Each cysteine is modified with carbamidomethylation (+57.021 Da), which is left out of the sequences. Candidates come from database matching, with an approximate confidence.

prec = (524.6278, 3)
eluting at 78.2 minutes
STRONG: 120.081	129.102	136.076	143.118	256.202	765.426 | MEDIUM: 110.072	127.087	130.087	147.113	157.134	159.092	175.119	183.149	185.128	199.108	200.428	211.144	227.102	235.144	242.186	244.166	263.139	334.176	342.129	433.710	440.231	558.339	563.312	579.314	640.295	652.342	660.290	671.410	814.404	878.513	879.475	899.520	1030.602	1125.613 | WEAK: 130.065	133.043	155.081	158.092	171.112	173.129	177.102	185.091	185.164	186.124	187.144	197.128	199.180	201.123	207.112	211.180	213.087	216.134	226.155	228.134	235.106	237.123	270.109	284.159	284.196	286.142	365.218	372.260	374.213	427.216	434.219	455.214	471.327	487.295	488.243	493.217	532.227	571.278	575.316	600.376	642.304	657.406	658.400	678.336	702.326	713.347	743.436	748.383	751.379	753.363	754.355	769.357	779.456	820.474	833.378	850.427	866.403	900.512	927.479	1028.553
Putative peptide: VYALPEDIAEVKPK
Match probability: 0.99
Could also be: none
Mods: none; Chemical formula: C73H118N16O22; Monoisotopic mass: 1570.8607 Da; Precursor error: +0.6 ppm; Share of listed intensity explained: 30%; Bond coverage: 11 of 13; Protein match: Galactose mutarotase (GEV33_001956, A0A8J6LPR6); Position in protein: 843-856; Precursor neutral mass: 1570.862 Da; Stretches of unproven order: V1-Y2, D7-I8
Marked peaks:
m/z 129.10: y1-18
m/z 130.09: y1-17
m/z 136.08: immonium Y
m/z 147.11: y1
m/z 226.16: y2-18
m/z 235.14: a2
m/z 244.17: y2
m/z 263.14: b2
m/z 334.18: b3
m/z 342.13: int PED
m/z 372.26: y3
m/z 455.21: int LPED
m/z 471.33: y4
m/z 563.31: y10^2
m/z 600.38: y5
m/z 671.41: y6
m/z 899.52: y8
m/z 1028.55: y9
m/z 1125.61: y10

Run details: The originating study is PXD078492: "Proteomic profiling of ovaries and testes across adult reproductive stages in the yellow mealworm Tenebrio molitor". Sample organism: Tenebrio molitor. Protein digestion was performed with trypsin. Instrument: Q Exactive HF; fragmentation: HCD.